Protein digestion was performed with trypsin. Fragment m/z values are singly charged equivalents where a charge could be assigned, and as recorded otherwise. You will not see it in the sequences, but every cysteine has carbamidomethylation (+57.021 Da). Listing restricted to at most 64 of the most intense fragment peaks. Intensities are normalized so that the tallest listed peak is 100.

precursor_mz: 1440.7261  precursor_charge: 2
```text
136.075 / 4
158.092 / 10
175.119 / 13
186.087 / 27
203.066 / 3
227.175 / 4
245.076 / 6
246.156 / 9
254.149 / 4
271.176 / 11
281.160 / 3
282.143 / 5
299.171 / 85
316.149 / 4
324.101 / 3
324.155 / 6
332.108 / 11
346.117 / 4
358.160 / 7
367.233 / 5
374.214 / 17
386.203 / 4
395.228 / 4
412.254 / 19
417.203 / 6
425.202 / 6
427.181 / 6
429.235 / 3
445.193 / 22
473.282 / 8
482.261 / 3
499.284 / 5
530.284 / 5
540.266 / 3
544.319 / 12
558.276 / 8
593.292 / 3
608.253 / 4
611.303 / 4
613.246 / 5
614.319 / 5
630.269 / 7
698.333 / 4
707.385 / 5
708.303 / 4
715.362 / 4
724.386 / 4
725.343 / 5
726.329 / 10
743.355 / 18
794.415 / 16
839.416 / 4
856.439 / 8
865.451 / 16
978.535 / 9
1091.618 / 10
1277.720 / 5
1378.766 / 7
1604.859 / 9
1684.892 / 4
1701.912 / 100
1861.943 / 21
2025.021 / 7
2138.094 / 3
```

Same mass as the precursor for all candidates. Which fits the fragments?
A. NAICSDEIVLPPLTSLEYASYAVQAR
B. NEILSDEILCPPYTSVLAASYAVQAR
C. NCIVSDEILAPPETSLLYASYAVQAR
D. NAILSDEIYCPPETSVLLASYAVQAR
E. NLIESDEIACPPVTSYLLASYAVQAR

Option D.

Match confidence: confident, 99%
Marked peaks: 175.119 y(1)+ +R; 246.156 y(2)+ +A; 374.214 y(3)+ +Q; 473.282 y(4)+ +V; 544.319 y(5)+ +A; 707.385 y(6)+ +Y; 794.415 y(7)+ +S; 865.451 y(8)+ +A; 978.535 y(9)+ +L; 1091.618 y(10)+ +L; 1277.720 y(12)+ +SV; 1378.766 y(13)+ +T; 1604.859 y(15)+ +PE; 1701.912 y(16)+ +P; 1861.943 y(17)+ +C; 2025.021 y(18)+ +Y; 2138.094 y(19)+ +I; 186.087 b(2)+ +NA; 299.171 b(3)+ +I; 412.254 b(4)+ +L; 499.284 b(5)+ +S; 614.319 b(6)+ +D; 743.355 b(7)+ +E; 856.439 b(8)+ +I; 1684.892 y(16)-NH3+; 281.160 b(3)-H2O+; 282.143 b(3)-NH3+; 395.228 b(4)-NH3+; 482.261 b(5)-NH3+; 725.343 b(7)-H2O+; 726.329 b(7)-NH3+; 839.416 b(8)-NH3+; 158.092 a(2)+; 271.176 a(3)+; 715.362 a(7)+; 203.066 int(SD); 227.175 int(IL); 245.076 int(DE); 316.149 int(LSD); 324.101 int(YC); 324.155 int(PPE); 332.108 int(SDE); 358.160 int(DEI); 425.202 int(PPET); 429.235 int(ILSD); 445.193 int(LSDE); 611.303 int(PPETSV); 136.075 imm. Y